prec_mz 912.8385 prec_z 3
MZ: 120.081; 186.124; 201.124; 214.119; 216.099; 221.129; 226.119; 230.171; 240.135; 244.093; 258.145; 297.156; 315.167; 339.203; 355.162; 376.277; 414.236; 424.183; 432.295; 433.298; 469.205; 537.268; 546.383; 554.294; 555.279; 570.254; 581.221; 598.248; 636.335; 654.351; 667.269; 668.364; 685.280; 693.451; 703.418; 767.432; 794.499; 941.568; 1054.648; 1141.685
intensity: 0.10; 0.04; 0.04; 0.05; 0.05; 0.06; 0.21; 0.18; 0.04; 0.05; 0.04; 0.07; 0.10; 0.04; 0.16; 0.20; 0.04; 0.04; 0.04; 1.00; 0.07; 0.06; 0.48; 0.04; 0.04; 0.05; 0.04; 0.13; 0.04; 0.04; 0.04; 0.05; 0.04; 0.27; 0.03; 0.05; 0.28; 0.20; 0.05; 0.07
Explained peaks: 376.277: y1 +K[TMT6plex], 433.298: y2 +G, 546.383: y3 +L, 693.451: y4 +F, 794.499: y5 +T, 941.568: y6 +F, 1054.648: y7 +L, 1141.685: y8 +S, 201.124: b2 +VT, 315.167: b3 +N, 414.236: b4 +V, 297.156: b3-H2O, 654.351: b7-NH3, 767.432: b8-NH3, 186.124: int. NV-CO, 214.119: int. NV, 216.099: int. TN, 226.119: int. PQ, 240.135: int. GSL-H2O, 244.093: int. EN, 258.145: int. GSL, 355.162: int. PQE, 469.205: int. PQEN, 598.248: int. PQENE, 685.280: int. PQENES, 120.081: imm F, 230.171: tag ion
What it could be:
- VTNVGSLLLTPQENESLFTFLGK[TMT6plex], 99%
Modified residues: a TMT 6/10/11-plex tag on K23
Bonds covered: 11 of 22
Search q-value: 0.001
Species: Homo sapiens
Observed mass: 2735.494 Da
Order not shown by the fragments: V1-T2, G5-E15

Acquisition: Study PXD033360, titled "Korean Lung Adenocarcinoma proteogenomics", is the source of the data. This sample is of Homo sapiens origin. Conditions of this sample: material: lung tissue; clinical group: never-smoker lung adenocarcinoma without EGFR or ALK alteration; extract: tryptic peptides, high-pH reversed-phase fraction, global proteome; fraction: 12. Proteolysis was carried out with trypsin. The spectra come from Q Exactive, and fragmentation was by HCD.